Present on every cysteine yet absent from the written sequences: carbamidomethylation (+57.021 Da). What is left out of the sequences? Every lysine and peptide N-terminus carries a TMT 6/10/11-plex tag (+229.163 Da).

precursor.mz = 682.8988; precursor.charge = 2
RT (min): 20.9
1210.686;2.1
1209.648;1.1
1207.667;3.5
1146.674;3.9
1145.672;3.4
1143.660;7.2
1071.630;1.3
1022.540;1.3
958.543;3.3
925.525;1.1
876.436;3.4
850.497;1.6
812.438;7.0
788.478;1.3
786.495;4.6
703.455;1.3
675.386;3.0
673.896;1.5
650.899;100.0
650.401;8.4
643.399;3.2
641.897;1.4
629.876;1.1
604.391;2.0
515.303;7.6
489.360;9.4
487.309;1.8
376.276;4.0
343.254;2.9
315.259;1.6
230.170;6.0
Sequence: LGDM[+15.9949]VDIK 99%
Modified residues: oxidation on M4
Precursor mass error: +3.2 ppm
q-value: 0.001
What each peak is: intact tag at 230.170 | a1 at 315.259 | b1 at 343.254 | y1 at 376.276 | a3 at 487.309 | y2 at 489.360 | b3 at 515.303 | y3 at 604.391 | precursor-CH4SO^2 at 650.899 | precursor-H2O^2 at 673.896 | y4 at 703.455 | y5-CH4SO at 786.495 | b6-CH4SO at 812.438 | y5 at 850.497 | b6 at 876.436 | b7-CH4SO at 925.525 | y7-CH4SO at 958.543 | y7 at 1022.540

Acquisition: The analysed material came from Chlamydomonas reinhardtii. Experimental condition: material: extracellular vesicles from culture medium. Protease for the digest: trypsin. The peptide ions were fragmented by HCD; the mass spectrometer was Orbitrap Fusion.